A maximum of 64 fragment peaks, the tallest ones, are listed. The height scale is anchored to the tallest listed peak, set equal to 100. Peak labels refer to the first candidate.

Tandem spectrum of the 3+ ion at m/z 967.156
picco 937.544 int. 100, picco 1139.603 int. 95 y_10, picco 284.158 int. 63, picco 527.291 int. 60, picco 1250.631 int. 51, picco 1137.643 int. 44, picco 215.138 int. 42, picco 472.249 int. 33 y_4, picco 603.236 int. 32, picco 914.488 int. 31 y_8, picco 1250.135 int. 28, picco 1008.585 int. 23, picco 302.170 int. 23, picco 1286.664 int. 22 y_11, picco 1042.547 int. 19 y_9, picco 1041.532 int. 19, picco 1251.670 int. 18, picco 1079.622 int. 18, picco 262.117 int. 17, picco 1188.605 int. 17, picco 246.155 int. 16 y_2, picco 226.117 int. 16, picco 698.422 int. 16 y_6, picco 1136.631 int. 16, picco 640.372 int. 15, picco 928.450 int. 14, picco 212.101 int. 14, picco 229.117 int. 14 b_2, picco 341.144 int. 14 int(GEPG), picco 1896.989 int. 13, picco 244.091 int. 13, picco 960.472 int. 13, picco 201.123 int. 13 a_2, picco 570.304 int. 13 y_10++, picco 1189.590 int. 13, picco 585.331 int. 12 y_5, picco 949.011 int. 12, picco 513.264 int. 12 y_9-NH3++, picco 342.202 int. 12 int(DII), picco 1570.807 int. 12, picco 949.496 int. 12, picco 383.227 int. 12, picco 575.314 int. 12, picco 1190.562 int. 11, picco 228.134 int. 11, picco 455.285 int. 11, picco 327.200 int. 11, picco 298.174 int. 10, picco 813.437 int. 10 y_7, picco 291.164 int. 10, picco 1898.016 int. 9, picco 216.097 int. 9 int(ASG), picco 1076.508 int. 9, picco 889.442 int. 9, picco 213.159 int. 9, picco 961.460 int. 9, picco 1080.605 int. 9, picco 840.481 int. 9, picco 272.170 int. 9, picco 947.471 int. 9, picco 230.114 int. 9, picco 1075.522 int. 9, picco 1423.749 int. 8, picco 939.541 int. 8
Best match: LDASGEPGTEKWTQIFPQTDIIPEAR
Estimated confidence: good, 90%
Could also be: n/a
Chemical formula: C129H199N33O43 | Monoisotopic mass: 2898.4400 Da | Explained intensity: 27% | Bond coverage: 10 of 25 | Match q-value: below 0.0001 | Source protein: Galactose oxidase (PTTT1_LOCUS2844, A0A8J9X0B7) | Organism: Phaeodactylum tricornutum | Measured neutral mass: 2898.446 Da

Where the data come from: Species sampled: Phaeodactylum tricornutum. Experimental condition: material: cells. The protease here was trypsin. Instrument: Q Exactive Plus.